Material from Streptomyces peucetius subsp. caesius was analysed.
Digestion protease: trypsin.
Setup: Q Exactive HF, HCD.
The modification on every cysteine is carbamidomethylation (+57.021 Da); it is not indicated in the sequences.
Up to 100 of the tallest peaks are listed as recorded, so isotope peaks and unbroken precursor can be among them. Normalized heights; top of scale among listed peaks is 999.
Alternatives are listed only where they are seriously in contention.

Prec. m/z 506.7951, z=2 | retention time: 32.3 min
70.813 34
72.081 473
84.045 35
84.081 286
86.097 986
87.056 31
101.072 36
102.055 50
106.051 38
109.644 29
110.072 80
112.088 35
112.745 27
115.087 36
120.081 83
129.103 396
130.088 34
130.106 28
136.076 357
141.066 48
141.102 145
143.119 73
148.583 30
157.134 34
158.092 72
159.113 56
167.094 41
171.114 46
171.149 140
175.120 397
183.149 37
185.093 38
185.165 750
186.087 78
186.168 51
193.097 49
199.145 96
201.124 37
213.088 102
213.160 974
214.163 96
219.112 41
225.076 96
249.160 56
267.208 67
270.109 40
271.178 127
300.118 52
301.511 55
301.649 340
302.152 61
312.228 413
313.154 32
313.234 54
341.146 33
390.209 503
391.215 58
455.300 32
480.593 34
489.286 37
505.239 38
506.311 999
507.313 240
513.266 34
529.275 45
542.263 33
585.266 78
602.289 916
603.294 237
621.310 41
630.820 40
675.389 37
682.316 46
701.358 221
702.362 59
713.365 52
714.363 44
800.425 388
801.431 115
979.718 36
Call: LVVVPDGASR
Match probability: 99%
Also possible: none
PTMs: none
Chemical formula: C44H77N13O14
Calculated monoisotopic mass: 1011.5713 Da
Share of listed intensity explained: 63%
Bond coverage: 5 of 9
Measured neutral mass: 1011.576 Da
Residues whose order the peaks leave open: L1-V2, P5-D6, G7-S9
Labelled peaks:
72.081	immonium V
86.097	immonium L/I
112.088	immonium R-NH3
158.092	y1-NH3
171.149	VV-CO internal
175.120	y1
185.093	PD-CO internal
185.165	a2
186.168	a2 isotope
199.145	VV internal
213.088	PD internal
213.160	b2
214.163	b2 isotope
270.109	PDG internal
301.649	y6++
302.152	y6++ isotope
312.228	b3
313.234	b3 isotope
341.146	PDGA internal
390.209	y4
391.215	y4 isotope
585.266	y6-NH3
602.289	y6
603.294	y6 isotope
701.358	y7
702.362	y7 isotope
800.425	y8
801.431	y8 isotope